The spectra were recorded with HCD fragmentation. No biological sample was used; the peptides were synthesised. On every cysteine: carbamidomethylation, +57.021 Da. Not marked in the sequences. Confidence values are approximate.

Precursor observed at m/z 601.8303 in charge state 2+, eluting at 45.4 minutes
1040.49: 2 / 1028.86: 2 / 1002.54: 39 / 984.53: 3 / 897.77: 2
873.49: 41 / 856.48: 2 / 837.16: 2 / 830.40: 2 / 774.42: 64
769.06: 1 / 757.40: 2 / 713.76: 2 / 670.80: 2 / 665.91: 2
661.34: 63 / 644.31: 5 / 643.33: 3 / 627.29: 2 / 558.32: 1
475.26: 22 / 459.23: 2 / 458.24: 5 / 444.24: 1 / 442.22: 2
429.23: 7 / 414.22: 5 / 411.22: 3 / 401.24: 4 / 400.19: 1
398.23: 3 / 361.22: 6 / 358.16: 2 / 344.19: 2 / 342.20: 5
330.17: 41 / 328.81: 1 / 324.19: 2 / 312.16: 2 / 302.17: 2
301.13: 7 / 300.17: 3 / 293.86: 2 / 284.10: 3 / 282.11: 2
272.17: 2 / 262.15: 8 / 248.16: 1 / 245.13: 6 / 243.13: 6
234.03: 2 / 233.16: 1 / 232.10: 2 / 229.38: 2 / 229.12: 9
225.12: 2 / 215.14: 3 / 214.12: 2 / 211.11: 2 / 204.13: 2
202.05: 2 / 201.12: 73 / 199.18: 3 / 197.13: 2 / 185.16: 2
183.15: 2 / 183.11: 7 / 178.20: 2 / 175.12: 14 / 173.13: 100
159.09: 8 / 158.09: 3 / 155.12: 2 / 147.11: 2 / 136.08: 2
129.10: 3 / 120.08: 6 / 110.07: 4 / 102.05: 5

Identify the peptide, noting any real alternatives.
SLEVLWNVSR
Match confidence: 0.99

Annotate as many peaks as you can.
imm. E 102.05; y1-NH3 158.09; imm. W 159.09; a2 173.13; y1 175.12; b2-H2O 183.11; b2 201.12; int. EV-H2O 211.11; int. NV 214.12; int. LE-CO 215.14; int. LE-H2O 225.12; int. EV 229.12; int. LE 243.13; y2-NH3 245.13; y2 262.15; int. LW-CO 272.17; int. LW 300.17; int. WN 301.13; a3 302.17; b3-H2O 312.16; int. LEV-H2O 324.19; b3 330.17; int. LEV 342.20; y3-NH3 344.19; y3 361.22; a4 401.24; b4-H2O 411.22; int. LWN 414.22; b4 429.23; y4-NH3 458.24; y4 475.26; y9++ 558.32; y5-H2O 643.33; y5-NH3 644.31; y5 661.34; y6-NH3 757.40; y6 774.42; y7 873.49; y8-H2O 984.53; y8 1002.54

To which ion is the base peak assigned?
m/z 173.13 is assigned as a2, that is, the first 2 residues (SL), charge 1+, minus CO.

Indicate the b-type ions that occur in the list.
b2, b3 and b4.